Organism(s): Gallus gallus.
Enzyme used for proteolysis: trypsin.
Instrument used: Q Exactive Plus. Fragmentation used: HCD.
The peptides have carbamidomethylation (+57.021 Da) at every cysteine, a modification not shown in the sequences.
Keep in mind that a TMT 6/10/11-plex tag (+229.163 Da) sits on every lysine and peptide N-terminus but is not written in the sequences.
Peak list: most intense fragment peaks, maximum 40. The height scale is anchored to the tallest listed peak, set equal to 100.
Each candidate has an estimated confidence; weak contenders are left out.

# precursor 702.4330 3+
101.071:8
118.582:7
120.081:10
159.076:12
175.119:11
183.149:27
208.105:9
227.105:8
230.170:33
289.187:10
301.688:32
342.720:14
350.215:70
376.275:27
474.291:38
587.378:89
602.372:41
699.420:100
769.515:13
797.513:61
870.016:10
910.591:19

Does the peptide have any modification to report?
No, nothing to report.

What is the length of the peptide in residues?
It has 15 residues.

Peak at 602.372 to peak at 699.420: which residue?
The interval measures 97.048 and matches proline (P), residue mass 97.053.

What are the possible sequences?
MLIPILTGQPLPPEK
Confidence in the match: 0.99

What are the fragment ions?
376.275 y1+, 602.372 y3+, 301.688 y3++, 699.420 y4+, 350.215 y4++, 474.291 b2+, 587.378 b3+, 797.513 b5+, 910.591 b6+, 769.515 a5+, 159.076 internal-TG, 101.071 immonium Q, 230.170 intact tag